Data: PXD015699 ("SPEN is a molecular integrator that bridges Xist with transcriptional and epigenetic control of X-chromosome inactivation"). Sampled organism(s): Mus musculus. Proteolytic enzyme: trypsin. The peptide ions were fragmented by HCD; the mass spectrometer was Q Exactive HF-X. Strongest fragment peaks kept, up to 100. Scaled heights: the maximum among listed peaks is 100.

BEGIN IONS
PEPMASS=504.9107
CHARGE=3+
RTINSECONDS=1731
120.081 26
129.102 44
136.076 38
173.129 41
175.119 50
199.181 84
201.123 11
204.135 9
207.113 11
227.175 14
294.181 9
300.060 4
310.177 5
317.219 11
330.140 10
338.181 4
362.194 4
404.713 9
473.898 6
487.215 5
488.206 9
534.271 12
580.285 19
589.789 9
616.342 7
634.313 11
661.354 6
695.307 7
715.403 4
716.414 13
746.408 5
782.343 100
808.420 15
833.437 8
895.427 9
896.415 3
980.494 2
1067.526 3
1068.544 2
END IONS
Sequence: GSTAESFSGKEDLGK (confidence 99%)
Chemical formula: C63H101N17O26 | Theoretical neutral mass: 1511.7104 Da | Cleavages seen: 7 of 14 | Source protein: MAX gene-associated protein (Mga, A2AWL7) | Taxon: Mus musculus | Observed mass: 1511.710 Da | Order taken from the database: G1-T3, A4-E5, G9-D12, G14-K15
Identified fragments: 129.102 (y1-H2O+), 120.081 (F immonium), 534.271 (y10++), 634.313 (y12++), 317.219 (y3+), 589.789 (y11-H2O++), 204.135 (y2+), 833.437 (y8+), 746.408 (y7+), 1067.526 (y10+), 980.494 (y9+)